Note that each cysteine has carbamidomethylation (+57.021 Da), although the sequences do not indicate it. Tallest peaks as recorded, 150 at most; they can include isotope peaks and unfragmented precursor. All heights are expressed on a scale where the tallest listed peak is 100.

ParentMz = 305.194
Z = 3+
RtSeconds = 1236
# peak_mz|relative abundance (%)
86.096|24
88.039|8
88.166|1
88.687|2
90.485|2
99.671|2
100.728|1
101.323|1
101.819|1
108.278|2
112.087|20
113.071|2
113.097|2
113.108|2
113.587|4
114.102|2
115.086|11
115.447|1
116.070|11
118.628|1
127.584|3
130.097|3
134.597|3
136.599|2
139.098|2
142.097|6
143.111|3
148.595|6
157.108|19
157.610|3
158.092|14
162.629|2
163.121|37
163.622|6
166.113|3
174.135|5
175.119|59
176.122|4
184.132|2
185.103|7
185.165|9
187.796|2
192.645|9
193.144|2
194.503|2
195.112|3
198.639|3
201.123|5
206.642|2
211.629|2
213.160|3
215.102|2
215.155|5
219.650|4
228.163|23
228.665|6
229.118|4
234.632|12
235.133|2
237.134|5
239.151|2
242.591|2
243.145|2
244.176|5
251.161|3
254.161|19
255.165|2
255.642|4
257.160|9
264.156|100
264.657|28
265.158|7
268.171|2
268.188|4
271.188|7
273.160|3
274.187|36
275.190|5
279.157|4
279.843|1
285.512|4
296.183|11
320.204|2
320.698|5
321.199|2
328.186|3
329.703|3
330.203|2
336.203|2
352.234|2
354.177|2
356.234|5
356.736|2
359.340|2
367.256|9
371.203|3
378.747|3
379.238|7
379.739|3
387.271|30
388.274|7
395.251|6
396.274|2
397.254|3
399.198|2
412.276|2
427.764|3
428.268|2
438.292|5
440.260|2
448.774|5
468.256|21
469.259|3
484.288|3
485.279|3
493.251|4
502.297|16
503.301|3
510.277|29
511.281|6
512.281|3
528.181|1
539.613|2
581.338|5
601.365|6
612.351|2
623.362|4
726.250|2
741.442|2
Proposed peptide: RRVDLVR
How sure: 0.99
Modifications: none
Explained intensity: 58%
Cleavages seen: 6 of 6
Neutral mass: 912.560 Da
Peak assignments: 86.096: imm(L/I), 88.039: imm(D), 112.087: imm(R-NH3), 148.595: b2-NH3++, 157.108: b2++, 157.610: b2++ M+1, 158.092: y1-NH3, 175.119: y1, 176.122: y1 M+1, 185.165: int(LV-CO), 201.123: int(DL-CO), 206.642: b3++, 213.160: int(LV), 215.102: int(VD), 229.118: int(DL), 255.642: b4-NH3++, 257.160: y2-NH3, 264.156: b4++, 264.657: b4++ M+1, 265.158: b4++ M+2, 274.187: y2, 275.190: y2 M+1, 296.183: b2-NH3, 320.698: b5++, 321.199: b5++ M+1, 328.186: int(VDL), 371.203: int(RVD), 379.238: y6++, 379.739: y6++ M+1, 387.271: y3, 388.274: y3 M+1, 395.251: b3-NH3, 412.276: b3, 484.288: y4-H2O, 502.297: y4, 503.301: y4 M+1, 510.277: b4-NH3, 511.281: b4-NH3 M+1, 512.281: b4-NH3 M+2, 601.365: y5, 623.362: b5-NH3

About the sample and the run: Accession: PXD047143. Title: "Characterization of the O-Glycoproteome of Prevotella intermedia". The sample was prepared from Prevotella intermedia ATCC 25611 = DSM 20706. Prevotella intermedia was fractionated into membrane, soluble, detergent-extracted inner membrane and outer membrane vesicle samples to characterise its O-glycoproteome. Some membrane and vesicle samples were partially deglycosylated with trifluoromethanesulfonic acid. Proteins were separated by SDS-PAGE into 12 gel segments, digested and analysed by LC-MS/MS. Experimental condition: strain: ATCC 25611. The digestion used trypsin. Acquired on Orbitrap Fusion Lumos.